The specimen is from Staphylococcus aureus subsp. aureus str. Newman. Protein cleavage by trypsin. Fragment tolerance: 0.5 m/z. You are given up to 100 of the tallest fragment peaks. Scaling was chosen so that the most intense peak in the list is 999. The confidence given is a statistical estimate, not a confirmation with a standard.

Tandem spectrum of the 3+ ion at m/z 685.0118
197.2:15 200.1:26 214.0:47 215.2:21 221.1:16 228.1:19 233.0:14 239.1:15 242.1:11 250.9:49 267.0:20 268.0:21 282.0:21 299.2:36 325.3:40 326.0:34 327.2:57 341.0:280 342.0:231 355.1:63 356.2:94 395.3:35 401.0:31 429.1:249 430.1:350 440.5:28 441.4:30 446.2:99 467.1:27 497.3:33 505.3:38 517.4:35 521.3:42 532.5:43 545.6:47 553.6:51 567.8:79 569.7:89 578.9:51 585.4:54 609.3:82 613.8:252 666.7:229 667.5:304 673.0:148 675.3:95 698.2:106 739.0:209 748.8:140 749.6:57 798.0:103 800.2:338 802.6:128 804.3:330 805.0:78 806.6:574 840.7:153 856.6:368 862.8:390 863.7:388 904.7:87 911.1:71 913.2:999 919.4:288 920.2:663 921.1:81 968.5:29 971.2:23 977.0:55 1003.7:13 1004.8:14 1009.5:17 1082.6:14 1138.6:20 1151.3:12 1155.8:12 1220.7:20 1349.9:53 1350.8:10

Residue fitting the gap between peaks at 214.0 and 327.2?
The residue mass of leucine or isoleucine (L/I) is 113.1, which matches the gap of 113.2.

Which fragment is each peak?
| m/z | ion |
|---|---|
| 341.0 | y2 |
| 429.1 | y7^2 |
| 920.2 | y15^2 |
| 214.0 | b2 |
| 327.2 | b3 |
| 675.3 | b6 |
| 806.6 | b14^2 |
| 968.5 | y16-H2O^2 |
| 299.2 | a3 |
| 856.6 | y7 or b15^2 |

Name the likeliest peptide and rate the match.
{"VNISNFNER(+10)IDANNTWK(+8)": "95%"}

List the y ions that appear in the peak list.
y2, y7 and y15.

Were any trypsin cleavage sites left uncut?
None.

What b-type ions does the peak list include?
b2, b3, b6 and b14.